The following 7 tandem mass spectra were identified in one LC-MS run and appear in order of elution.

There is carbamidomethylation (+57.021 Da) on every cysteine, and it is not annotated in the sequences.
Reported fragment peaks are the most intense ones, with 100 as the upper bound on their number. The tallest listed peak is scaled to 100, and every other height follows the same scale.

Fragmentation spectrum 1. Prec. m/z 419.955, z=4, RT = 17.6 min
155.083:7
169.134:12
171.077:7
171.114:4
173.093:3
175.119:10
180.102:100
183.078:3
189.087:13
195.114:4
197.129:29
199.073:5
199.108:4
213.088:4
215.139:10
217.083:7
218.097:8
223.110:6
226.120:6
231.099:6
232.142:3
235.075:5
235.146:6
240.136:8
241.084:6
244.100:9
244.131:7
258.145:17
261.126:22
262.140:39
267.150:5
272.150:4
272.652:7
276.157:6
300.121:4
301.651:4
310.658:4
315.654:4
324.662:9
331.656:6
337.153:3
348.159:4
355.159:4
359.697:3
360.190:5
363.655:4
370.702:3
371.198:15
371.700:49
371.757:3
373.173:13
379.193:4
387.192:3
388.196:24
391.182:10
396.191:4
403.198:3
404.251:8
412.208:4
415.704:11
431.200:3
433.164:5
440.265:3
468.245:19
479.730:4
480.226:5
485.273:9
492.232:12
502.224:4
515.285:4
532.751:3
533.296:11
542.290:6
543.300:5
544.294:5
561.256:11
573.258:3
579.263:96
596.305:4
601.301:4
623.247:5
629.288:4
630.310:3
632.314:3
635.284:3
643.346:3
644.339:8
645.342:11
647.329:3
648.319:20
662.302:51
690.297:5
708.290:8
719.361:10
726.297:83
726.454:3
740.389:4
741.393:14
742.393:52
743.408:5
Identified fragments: y2 at 276.16; y3 at 404.25; y4 at 533.30; y4^2+ at 267.15; y5 at 647.33; y6^2+ at 359.70; b7^2+ at 415.70; b8^2+ at 480.23; y2-H2O at 258.15; y4-H2O at 515.29; y5-NH3 at 630.31; y5-NH3^2+ at 315.65; y8-H2O^2+ at 479.73; b4-H2O at 468.25; b5-H2O at 596.31; a2 at 215.14
Peptide call: EIKDQSEEANEKEK
How sure: 90%
Modified residues: none
Formula: C68H113N19O30
Explained intensity: 10%
Bonds covered: 6 of 13
Further peaks fit a co-eluting peptide: IM[Oxidation]STEDK/2 at m/z 420.19, with b2 at 261.13; y2 at 262.14; b3 at 348.16; y3 at 391.18; y4 at 492.23; y5 at 579.26; y6 at 726.30

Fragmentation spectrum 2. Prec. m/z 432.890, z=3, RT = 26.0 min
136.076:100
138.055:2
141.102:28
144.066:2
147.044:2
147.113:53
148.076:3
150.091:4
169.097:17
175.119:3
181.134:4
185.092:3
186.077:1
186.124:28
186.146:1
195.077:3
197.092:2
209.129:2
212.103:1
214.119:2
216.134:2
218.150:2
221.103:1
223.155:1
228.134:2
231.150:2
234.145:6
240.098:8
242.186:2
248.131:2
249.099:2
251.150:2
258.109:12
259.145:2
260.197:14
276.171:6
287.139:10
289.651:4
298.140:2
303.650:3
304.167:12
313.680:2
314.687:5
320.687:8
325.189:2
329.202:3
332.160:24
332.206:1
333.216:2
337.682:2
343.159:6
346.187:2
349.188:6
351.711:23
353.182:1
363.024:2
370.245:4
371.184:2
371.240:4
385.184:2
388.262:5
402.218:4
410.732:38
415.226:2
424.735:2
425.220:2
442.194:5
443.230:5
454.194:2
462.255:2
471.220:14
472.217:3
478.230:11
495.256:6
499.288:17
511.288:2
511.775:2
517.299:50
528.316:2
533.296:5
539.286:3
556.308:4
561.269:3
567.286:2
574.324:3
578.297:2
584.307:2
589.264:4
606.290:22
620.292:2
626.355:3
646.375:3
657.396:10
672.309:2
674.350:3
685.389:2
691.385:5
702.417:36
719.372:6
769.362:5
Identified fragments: y1 at 147.11; y2 at 234.15; y3 at 333.22; y4 at 462.26; y5 at 533.30; y6 at 646.38; y10^2+ at 584.31; b2 at 258.11; y2-H2O at 216.13; y6-H2O^2+ at 314.69; y9-NH3^2+ at 511.78; b2-H2O at 240.10
Peptide call: EQQQHIAEVSK
How sure: 90%
Modified residues: none
Formula: C54H89N17O20
Explained intensity: 13%
Bonds covered: 8 of 10

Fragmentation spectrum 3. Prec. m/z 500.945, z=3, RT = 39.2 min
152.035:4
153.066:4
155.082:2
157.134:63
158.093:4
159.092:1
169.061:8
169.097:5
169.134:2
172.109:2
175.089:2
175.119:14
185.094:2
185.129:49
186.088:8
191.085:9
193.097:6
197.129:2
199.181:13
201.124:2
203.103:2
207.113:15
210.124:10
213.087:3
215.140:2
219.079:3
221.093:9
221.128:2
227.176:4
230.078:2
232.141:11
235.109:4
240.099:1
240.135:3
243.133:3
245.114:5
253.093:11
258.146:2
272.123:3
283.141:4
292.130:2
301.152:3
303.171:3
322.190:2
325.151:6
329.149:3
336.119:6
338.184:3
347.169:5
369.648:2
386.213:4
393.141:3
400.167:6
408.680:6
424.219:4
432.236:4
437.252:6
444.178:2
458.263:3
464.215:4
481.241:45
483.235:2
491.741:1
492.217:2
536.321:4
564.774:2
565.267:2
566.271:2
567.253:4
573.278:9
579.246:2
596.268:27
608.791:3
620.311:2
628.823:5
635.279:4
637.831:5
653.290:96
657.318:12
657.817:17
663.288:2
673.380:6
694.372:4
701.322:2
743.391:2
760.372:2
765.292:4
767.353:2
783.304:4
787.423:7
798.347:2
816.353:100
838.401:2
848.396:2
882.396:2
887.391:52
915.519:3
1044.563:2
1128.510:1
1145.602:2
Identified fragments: y1 at 175.12; y2 at 338.18; y3 at 437.25; y4 at 536.32; y5 at 673.38; y6 at 787.42; y7 at 915.52; y7^2+ at 458.26; y8 at 1044.56; y9 at 1145.60; y10^2+ at 637.83; y11^2+ at 694.37; b2 at 227.18; y1-NH3 at 158.09; y10-H2O^2+ at 628.82; a2 at 199.18
Peptide call: ILETEKNHVVYR
How sure: 90%
Modified residues: none
Formula: C67H109N19O20
Explained intensity: 10%
Bonds covered: 11 of 11

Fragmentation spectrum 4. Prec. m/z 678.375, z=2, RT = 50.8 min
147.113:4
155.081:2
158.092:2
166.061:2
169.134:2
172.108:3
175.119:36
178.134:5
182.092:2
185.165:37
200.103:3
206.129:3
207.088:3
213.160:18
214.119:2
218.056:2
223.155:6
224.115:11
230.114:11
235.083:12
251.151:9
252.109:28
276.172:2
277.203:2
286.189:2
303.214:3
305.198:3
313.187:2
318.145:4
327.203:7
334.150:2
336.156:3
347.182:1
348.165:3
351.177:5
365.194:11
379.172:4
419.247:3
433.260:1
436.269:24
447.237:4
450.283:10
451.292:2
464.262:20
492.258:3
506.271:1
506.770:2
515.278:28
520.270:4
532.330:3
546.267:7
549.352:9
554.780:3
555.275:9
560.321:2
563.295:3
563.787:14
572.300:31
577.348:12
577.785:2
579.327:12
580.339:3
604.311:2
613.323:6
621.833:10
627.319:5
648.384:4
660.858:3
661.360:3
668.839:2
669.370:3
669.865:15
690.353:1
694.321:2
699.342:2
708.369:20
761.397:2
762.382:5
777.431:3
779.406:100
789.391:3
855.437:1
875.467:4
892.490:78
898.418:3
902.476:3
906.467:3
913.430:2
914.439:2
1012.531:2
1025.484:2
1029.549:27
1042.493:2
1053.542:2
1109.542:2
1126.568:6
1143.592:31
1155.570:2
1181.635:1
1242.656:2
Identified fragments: y1 at 175.12; y2 at 303.21; y3 at 450.28; y4 at 579.33; y5 at 708.37; y6 at 779.41; y7 at 892.49; y8 at 1029.55; y8^2+ at 515.28; y9 at 1143.59; y9^2+ at 572.30; y10 at 1242.66; y10^2+ at 621.83; b2 at 213.16; b3 at 327.20; b4 at 464.26; b5 at 577.35; b6 at 648.38; b7 at 777.43; b8 at 906.47; b9 at 1053.54; b10 at 1181.64; y1-NH3 at 158.09; y2-NH3 at 286.19; y3-NH3 at 433.26; y5-H2O at 690.35; y6-H2O at 761.40; y6-NH3 at 762.38; y7-NH3 at 875.47; y8-NH3 at 1012.53; y8-H2O^2+ at 506.27; y8-NH3^2+ at 506.77; y9-NH3 at 1126.57; y9-H2O^2+ at 563.30; y9-NH3^2+ at 563.79; y10-NH3^2+ at 613.32; b4-NH3 at 447.24; b5-NH3 at 560.32; a2 at 185.17; a4 at 436.27; a5 at 549.35; precursor-H2O^2+ at 669.37; precursor-NH3^2+ at 669.87; internal VN at 214.12; internal HL-CO at 223.16; internal NH-CO at 224.12; internal HL at 251.15; internal NH at 252.11; internal FK at 276.17; internal VNH at 351.18; internal NHL at 365.19
Peptide call: LVNHLAEEFKR
How sure: 99%
Modified residues: none
Formula: C61H98N18O17
Explained intensity: 81%
Bonds covered: 10 of 10

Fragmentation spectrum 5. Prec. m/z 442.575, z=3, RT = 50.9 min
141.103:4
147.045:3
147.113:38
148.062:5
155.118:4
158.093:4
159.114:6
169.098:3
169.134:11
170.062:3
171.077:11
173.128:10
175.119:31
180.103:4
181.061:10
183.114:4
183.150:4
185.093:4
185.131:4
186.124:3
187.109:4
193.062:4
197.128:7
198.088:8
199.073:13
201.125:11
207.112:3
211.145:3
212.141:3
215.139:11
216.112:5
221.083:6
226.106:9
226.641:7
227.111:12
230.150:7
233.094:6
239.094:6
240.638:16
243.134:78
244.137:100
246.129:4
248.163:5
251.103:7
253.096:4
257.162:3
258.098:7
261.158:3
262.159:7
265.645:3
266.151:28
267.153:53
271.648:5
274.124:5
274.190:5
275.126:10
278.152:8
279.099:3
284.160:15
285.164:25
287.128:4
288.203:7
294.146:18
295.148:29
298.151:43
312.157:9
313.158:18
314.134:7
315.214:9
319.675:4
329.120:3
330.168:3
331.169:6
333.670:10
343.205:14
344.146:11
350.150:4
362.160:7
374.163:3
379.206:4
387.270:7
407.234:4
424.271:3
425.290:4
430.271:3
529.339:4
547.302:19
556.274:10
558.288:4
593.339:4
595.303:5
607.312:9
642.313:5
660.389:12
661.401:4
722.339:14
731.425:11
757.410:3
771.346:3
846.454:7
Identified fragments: y1 at 175.12; y2 at 274.19; y3 at 387.27; y4 at 547.30; y5 at 660.39; y6 at 731.43; y7 at 846.45; b2 at 244.14; b3 at 343.21; b4^2+ at 240.64; b5 at 595.30; b5^2+ at 298.15; b6^2+ at 333.67; y1-NH3 at 158.09; y2-NH3 at 257.16; y4-NH3^2+ at 265.65; b2-NH3 at 227.11; a3 at 315.21
Peptide call: RSVHDALCIVR
How sure: 99%
Modified residues: only the fixed ones
Formula: C55H96N20O16S
Explained intensity: 30%
Bonds covered: 9 of 10

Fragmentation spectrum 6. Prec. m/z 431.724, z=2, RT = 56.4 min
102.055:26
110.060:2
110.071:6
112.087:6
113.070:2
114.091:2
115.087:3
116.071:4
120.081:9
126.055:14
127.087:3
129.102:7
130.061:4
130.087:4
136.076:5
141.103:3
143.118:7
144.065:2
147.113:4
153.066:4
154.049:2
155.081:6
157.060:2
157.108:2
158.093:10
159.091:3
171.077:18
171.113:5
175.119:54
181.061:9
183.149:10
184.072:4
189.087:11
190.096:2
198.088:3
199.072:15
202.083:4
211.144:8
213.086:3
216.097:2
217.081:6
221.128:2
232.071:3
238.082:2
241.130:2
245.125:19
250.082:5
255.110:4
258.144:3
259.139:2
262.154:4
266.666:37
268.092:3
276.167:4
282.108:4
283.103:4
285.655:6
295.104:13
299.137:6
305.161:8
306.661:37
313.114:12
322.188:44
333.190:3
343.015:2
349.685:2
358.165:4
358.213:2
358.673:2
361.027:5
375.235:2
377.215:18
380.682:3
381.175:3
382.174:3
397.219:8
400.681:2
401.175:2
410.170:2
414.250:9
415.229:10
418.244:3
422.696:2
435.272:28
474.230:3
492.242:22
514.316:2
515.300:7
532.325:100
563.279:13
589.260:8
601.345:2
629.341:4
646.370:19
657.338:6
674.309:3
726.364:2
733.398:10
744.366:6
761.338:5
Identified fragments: y1 at 175.12; y2 at 322.19; y3 at 435.27; y4 at 532.33; y4^2+ at 266.67; y5 at 646.37; y6 at 733.40; b2 at 217.08; y1-H2O at 157.11; y1-NH3 at 158.09; y2-NH3 at 305.16; y3-NH3 at 418.24; y4-H2O at 514.32; y4-NH3 at 515.30; y5-NH3 at 629.34; b2-H2O at 199.07; b3-H2O at 313.11; b4-H2O at 410.17; a1 at 102.06; a2 at 189.09; internal PL-CO at 183.15; internal SN-H2O at 184.07; internal SN at 202.08; internal PL at 211.14; internal SNP at 299.14; internal PLF at 358.21; imm R-NH3 at 112.09; imm F at 120.08
Peptide call: ESNPLFR
How sure: 99%
Modified residues: none
Formula: C38H59N11O12
Explained intensity: 53%
Bonds covered: 6 of 6

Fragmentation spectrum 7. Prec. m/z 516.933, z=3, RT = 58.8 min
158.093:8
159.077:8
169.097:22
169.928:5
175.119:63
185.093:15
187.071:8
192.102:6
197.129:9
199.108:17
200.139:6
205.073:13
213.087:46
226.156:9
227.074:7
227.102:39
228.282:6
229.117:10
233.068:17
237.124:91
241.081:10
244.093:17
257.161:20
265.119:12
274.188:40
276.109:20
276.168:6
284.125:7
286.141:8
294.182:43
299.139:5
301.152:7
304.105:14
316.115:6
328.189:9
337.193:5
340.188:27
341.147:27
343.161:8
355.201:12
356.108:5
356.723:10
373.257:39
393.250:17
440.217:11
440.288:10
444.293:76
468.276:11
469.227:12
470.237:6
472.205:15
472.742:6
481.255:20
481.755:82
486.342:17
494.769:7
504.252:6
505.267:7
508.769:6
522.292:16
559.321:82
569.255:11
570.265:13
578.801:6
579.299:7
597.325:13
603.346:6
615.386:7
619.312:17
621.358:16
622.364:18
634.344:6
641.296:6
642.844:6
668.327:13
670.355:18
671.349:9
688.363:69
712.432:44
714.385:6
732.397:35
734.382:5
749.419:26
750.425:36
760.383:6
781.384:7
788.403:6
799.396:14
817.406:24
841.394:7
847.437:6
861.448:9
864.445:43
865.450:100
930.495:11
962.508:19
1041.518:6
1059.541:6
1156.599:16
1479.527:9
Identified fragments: y1 at 175.12; y2 at 274.19; y3 at 373.26; y4 at 444.29; y5 at 559.32; y6 at 688.36; y7 at 817.41; y8 at 930.50; y9 at 1059.54; y10 at 1156.60; y10^2+ at 578.80; y11^2+ at 642.84; b2 at 265.12; b5 at 619.31; b6 at 732.40; b7 at 861.45; y1-NH3 at 158.09; y2-NH3 at 257.16; y6-H2O at 670.36; y6-NH3 at 671.35; y7-H2O at 799.40; y9-H2O at 1041.52; b5-H2O^2+ at 301.15; b6-H2O at 714.39; a2 at 237.12; internal DAV at 286.14; internal EDA at 316.12; internal PEL at 340.19; internal KPE at 355.20; y10^2+ iso1 at 579.30
Peptide call: TYKPELEEDAVVR
How sure: 99%
Modified residues: none
Formula: C68H109N17O24
Explained intensity: 41%
Bonds covered: 11 of 12
Further peaks fit a co-eluting peptide: APDQVEVFK/2 at m/z 516.77, with b2 at 169.10; b3 at 284.13; y2 at 294.18; y3 at 393.25; y4 at 522.29; y5 at 621.36; y6 at 749.42; y7 at 864.45

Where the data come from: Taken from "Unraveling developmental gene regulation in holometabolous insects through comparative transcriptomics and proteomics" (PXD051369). The material is from Bombyx mori. Conditions of this sample: material: whole animal; time: egg, freshly laid (white); stage: egg. Proteins were digested with trypsin. Instrument: Orbitrap Exploris 480, HCD.